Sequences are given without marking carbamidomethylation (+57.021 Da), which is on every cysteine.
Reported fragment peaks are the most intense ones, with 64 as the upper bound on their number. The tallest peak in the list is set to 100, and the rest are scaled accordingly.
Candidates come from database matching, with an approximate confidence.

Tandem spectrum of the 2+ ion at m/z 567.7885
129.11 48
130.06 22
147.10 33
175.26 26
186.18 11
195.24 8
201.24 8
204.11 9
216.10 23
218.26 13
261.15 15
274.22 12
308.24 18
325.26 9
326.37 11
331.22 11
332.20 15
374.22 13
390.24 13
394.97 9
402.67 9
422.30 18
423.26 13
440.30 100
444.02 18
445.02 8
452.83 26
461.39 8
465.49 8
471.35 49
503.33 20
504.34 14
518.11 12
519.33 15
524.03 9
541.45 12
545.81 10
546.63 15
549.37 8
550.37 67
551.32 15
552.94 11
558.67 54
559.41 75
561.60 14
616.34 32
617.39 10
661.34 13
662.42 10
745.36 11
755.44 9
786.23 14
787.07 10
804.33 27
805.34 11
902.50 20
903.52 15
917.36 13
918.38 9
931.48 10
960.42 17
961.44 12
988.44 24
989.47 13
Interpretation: EMEELLDKK (medium) / SQFRPENTR (very low)
More than one peptide fits the precursor and some of the fragments.
Observed mass: 1133.562 Da
Peak annotations (first sequence): y1-H2O 129.11, y1 147.10, b2 261.15, y3 390.24, y4 503.33, prec-H2O++ 558.67, y5 616.34, y5 isotope 617.39, b6 or y6 745.36, b8 988.44, b8 isotope 989.47

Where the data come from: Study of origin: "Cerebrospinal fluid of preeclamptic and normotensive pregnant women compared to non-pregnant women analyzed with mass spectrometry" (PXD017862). In terms of species, the sample is from Homo sapiens. Sample details: material: cerebrospinal fluid; clinical group: preeclampsia. Digestion of the proteins employed trypsin. MS/MS acquired on Orbitrap Fusion Lumos. MS2 resolution: low (0.5 m/z tolerance).